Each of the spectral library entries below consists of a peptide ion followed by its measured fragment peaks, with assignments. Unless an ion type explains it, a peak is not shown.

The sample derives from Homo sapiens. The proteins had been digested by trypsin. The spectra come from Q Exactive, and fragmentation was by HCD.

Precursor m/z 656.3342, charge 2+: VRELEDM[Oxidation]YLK
102.055=0.027 [immonium E]
129.102=0.289 [y1-H2O]
130.086=0.189 [y1-NH3]
136.075=0.373 [immonium Y]
147.113=0.326 [y1]
239.150=0.060 [b2-NH3]
242.185=0.021 [y2-H2O]
256.176=0.024 [b2]
260.197=0.165 [y2]
371.689=0.034 [b6²⁺]
423.260=0.039 [y3]
445.207=0.095 [b7²⁺]
498.302=0.022 [b4]
506.296=0.083 [y4-CH4SO]
570.293=0.076 [y4]
621.324=0.012 [y5-CH4SO]
624.333=1.000 [prec-CH4SO²⁺]
627.347=0.059 [b5]
647.325=0.048 [prec-H2O²⁺]
685.320=0.024 [y5]
724.359=0.022 [b6-H2O]
742.371=0.391 [b6]
814.364=0.019 [y6]
825.407=0.124 [b7-CH4SO]
889.406=0.283 [b7]
988.471=0.234 [b8-CH4SO]
992.497=0.041 [y8-CH4SO]
1024.472=0.130 [a8]
1052.468=0.235 [b8]
1056.488=0.032 [y8]
1101.553=0.174 [b9-CH4SO]
1137.559=0.085 [a9]
1165.552=0.107 [b9]
ID confidence: 0.99